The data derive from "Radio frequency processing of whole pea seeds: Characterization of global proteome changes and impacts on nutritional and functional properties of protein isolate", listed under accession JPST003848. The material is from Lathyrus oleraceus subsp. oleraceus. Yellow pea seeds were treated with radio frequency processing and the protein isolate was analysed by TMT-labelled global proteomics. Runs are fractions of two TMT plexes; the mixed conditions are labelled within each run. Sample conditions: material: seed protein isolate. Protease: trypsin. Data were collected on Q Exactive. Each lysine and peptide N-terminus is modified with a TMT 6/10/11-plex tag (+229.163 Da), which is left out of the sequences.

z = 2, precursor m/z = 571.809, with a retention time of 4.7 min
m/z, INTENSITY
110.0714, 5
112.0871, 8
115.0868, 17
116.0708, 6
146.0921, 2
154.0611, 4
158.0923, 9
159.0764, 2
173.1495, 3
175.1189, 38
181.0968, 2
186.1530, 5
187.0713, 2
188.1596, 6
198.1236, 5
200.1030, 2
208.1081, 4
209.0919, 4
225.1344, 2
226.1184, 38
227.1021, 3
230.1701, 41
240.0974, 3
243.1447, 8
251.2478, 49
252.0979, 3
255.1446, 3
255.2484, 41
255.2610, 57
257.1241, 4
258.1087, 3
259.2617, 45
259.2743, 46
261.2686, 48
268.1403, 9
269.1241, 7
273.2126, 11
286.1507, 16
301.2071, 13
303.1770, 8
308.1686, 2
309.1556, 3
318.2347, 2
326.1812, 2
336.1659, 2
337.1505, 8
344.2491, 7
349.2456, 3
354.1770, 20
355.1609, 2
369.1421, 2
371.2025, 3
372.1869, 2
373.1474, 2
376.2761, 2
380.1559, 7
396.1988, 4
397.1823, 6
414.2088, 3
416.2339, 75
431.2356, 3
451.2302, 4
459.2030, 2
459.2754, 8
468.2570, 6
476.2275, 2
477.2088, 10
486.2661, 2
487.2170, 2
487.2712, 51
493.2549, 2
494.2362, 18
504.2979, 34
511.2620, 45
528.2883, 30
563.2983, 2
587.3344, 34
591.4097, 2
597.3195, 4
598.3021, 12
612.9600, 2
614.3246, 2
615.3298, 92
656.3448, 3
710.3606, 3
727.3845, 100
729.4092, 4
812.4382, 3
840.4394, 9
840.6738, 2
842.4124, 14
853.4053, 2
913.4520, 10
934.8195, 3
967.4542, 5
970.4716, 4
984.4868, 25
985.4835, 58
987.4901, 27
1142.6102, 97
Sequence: ADAQPQQR - 99%
Intensity explained: 51%
Backbone bonds with an ion: 7 of 7
Observed mass: 1141.603 Da
Fragment ions:
175.1189  y1 +R
303.1770  y2 +Q
431.2356  y3 +Q
528.2883  y4 +P
656.3448  y5 +Q
727.3845  y6 +A
842.4124  y7 +D
301.2071  b1 +A
416.2339  b2 +D
487.2712  b3 +A
615.3298  b4 +Q
840.4394  b6 +PQ
158.0923  y1-NH3
286.1507  y2-NH3
414.2088  y3-NH3
511.2620  y4-NH3
710.3606  y6-NH3
597.3195  b4-H2O
598.3021  b4-NH3
273.2126  a1
459.2754  a3
587.3344  a4
563.2983  precursor-NH3^2
1142.6102  precursor
354.1770  internal-QPQ
112.0871  imm(R-NH3)
230.1701  intact tag